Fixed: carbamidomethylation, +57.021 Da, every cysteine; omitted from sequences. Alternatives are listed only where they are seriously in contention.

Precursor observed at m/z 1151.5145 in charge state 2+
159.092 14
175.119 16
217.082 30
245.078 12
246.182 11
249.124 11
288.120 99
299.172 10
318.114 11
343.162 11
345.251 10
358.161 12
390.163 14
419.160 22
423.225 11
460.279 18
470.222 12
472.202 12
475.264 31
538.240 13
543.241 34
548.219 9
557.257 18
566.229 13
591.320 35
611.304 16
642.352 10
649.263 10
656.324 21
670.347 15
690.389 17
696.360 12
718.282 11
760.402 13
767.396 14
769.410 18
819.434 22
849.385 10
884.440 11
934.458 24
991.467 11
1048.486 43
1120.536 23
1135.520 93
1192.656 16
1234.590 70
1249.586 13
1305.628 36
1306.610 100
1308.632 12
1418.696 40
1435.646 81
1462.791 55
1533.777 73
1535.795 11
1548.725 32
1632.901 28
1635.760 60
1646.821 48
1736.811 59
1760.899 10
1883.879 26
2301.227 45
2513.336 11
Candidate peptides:
  TDAMFTSIEGEWDEVMDVVK	firm, 99%
PTMs: none
Molecular formula: C100H152N22O36S2
Bonds covered: 17 of 19
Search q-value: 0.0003
Protein match: Thiamine-binding protein domain-containing protein (SRIMR7_12380, A0ABY3YZ00)
Position in protein: 36-55
Residues the ladder does not order: T1-D2, V19-K20
Marked peaks:
159.092 → W immonium
217.082 → b2
245.078 → int DE
246.182 → y2
249.124 → int FT
288.120 → b3
318.114 → int DAM
345.251 → y3
419.160 → b4
460.279 → y4
548.219 → b5-H2O
566.229 → b5
591.320 → y5
649.263 → b6-H2O
690.389 → y6
819.434 → y7
849.385 → b8-H2O
934.458 → y8
1120.536 → y9
1249.586 → y10
1306.610 → y11
1435.646 → y12
1548.725 → y13
1635.760 → y14
1736.811 → y15
1883.879 → y16

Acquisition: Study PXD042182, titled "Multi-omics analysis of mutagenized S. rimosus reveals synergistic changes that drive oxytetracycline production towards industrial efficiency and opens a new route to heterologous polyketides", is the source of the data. The sample was prepared from Streptomyces rimosus subsp. rimosus. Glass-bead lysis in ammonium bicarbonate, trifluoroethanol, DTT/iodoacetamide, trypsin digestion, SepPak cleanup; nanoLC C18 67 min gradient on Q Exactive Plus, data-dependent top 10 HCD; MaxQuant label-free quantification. Sample conditions: material: cells. The protease here was trypsin. Processing: isotope clusters collapsed and converted to charge 1; other peaks left as measured.